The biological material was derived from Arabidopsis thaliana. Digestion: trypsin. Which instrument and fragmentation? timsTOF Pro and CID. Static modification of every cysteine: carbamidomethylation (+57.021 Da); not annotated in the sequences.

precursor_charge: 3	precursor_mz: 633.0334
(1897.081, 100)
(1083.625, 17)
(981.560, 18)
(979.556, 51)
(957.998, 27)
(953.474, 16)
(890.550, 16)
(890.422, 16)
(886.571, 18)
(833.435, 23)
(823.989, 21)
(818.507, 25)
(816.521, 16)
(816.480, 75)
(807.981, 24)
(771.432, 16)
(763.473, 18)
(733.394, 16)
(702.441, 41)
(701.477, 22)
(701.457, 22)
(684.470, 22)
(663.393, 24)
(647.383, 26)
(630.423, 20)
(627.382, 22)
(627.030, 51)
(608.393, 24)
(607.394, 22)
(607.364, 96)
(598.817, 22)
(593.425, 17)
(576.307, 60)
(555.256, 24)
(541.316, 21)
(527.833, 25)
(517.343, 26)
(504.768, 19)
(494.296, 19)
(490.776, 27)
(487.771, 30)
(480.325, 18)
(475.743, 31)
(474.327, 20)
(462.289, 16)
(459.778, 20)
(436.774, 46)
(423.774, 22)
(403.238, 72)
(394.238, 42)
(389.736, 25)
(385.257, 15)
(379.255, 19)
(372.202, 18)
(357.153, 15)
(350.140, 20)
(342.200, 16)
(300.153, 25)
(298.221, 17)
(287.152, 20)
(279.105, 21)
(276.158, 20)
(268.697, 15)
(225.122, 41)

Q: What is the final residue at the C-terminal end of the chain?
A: K (lysine).

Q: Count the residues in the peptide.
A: It has 16 residues.

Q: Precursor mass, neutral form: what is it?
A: First m/z − 1.00728, then × 3: 1896.078 Da.

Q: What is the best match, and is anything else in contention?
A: HLKLDPTIYDALIKEK [99%]

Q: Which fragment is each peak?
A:
276.16: y2
350.14: int(YDA)
379.26: b3
394.24: b7-H2O++
403.24: b7++
459.78: b8++
474.33: b4-H2O
517.34: y4
541.32: b9++
598.82: b10++
607.36: b5
627.03: p-H2O+++
630.42: y5
701.46: y6
816.48: y7
823.99: y14++
979.56: y8

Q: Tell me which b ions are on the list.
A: b3, b5, b7, b8, b9 and b10.

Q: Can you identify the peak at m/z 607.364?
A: The signal at m/z 607.364 corresponds to b5, namely the first 5 residues (HLKLD), charge 1+.